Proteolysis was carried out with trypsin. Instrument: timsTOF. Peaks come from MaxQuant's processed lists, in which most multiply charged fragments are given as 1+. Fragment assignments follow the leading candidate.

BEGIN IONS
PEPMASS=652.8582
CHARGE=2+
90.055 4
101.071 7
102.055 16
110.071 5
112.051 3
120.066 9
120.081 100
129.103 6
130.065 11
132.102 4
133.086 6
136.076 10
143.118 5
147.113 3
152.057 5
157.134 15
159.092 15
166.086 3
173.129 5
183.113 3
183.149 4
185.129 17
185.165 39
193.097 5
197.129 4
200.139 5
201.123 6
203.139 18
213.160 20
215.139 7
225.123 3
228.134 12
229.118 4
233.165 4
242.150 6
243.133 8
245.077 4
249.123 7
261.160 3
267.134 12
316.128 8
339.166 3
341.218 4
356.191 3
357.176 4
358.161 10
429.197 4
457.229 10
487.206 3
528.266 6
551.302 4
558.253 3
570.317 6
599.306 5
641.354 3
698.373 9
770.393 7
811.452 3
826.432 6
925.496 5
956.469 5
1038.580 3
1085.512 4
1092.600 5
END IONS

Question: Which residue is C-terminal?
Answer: Threonine, i.e. T.

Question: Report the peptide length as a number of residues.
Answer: 11 residues long.

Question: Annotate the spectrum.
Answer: y1 = 120.07, y2 = 267.13, b2 = 213.16, b4 = 457.23, b5 = 570.32, b6 = 698.37, b7 = 811.45, b8 = 925.50, b9 = 1038.58, y1-H2O = 102.06, y2-H2O = 249.12, a2 = 185.17, int LN-CO = 200.14, int DI-CO = 201.12, int LE-CO = 215.14, int LE-H2O = 225.12, int LN = 228.13, int DI = 229.12, int LF-CO = 233.17, int IQ = 242.15, int LE = 243.13, int ED = 245.08, int LF = 261.16, int LNL = 341.22, int QLN = 356.19, int DIQ = 357.18, int LED = 358.16, imm Q = 101.07, imm F = 120.08

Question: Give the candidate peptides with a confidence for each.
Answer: VLEDIQLNLFT 0.99

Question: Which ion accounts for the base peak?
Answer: m/z 120.081 corresponds to imm F, i.e. the immonium ion of phenylalanine.

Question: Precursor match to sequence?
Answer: The theoretical value, m/z 652.8585, yields a relative error of -0.4 ppm.

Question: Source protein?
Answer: Bifunctional glutamate/proline--tRNA ligase (Eprs1, Q8CGC7), residues 1404 to 1414.